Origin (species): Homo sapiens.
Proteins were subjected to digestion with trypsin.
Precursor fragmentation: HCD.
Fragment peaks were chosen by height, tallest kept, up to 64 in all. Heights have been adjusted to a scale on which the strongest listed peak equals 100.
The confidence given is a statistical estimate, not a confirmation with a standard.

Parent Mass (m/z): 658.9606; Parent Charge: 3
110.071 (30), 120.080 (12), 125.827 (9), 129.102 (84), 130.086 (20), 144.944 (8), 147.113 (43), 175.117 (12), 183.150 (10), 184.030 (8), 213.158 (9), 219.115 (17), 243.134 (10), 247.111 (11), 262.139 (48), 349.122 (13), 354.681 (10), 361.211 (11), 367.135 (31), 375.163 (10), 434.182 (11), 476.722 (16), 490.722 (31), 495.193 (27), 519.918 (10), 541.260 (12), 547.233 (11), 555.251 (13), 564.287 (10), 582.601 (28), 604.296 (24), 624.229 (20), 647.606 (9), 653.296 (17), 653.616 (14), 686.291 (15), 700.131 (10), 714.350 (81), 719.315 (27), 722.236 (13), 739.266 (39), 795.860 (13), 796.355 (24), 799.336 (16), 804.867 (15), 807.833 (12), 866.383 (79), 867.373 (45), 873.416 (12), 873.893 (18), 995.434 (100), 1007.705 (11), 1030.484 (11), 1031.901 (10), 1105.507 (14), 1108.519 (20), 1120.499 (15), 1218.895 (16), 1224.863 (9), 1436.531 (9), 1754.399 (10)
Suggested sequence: NN[Deamidated]HQEDKIEFDNEVDK (65%); N[Deamidated]NHQEDKIEFDNEVDK (30%)
The site of the modification is ambiguous.
From protein: Receptor-type tyrosine-protein phosphatase C (PTPRC, P08575)
Organism: Homo sapiens
Precursor neutral mass: 1973.860 Da
Ion assignments (top candidate): y8+ 995.43, y1-H2O+ 129.10, y7+ 866.38, y2+ 262.14, b7+ 867.37, y1+ 147.11, b6+ 739.27, b3+ 367.14, b8++ 490.72, imm H 110.07, y14+++ 582.60, y6+ 719.32, b4+ 495.19, y13-NH3++ 796.36, y5+ 604.30, y9+ 1108.52, y1-NH3+ 130.09, b5+ 624.23, p-NH3+++ 653.30, b13-NH3++ 799.34, b11++ 686.29, y13++ 804.87, y13-H2O++ 795.86, b6-NH3+ 722.24, b3-H2O+ 349.12, b9++ 555.25, imm F 120.08, y14++ 873.42, b13++ 807.83, y3+ 361.21, b7++ 434.18, int(IE) 243.13